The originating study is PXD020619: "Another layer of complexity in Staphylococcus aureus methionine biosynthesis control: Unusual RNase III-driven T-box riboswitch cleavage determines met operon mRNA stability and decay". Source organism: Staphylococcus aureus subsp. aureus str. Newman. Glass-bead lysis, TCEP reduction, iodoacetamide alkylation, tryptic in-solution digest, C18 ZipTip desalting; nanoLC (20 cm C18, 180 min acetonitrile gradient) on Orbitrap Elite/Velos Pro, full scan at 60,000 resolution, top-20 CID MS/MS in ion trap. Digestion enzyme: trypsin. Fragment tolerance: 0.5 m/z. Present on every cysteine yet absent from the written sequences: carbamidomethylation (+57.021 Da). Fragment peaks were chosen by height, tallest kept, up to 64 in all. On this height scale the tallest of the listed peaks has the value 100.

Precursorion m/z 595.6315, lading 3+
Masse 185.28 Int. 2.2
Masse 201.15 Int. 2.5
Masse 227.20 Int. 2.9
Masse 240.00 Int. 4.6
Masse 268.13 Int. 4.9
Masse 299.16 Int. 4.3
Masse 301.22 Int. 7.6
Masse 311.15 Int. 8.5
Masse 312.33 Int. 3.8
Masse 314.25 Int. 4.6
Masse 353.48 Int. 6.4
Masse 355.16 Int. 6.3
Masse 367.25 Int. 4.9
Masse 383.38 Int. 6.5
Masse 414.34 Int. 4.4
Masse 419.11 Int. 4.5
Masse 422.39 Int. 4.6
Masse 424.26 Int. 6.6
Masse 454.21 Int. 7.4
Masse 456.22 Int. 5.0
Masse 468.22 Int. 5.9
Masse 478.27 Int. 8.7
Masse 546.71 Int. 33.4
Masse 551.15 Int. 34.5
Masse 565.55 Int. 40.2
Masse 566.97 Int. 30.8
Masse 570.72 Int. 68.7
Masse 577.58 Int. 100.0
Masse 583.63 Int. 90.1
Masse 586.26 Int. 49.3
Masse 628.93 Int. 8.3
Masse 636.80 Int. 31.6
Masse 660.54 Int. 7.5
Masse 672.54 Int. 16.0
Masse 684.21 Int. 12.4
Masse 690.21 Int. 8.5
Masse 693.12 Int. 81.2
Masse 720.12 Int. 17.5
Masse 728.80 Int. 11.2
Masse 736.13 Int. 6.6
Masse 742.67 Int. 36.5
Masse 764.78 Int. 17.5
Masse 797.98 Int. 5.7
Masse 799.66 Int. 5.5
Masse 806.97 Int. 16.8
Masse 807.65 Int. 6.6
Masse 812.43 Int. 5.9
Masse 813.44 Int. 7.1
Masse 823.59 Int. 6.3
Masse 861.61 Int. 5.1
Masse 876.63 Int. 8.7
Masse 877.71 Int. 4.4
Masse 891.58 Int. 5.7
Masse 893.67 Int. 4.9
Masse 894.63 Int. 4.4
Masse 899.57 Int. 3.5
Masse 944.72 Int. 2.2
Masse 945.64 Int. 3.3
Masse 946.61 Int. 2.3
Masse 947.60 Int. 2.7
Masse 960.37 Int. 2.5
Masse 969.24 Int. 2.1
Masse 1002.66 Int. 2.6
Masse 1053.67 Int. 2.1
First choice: no peptide assigned
Neutral mass: 1783.873 Da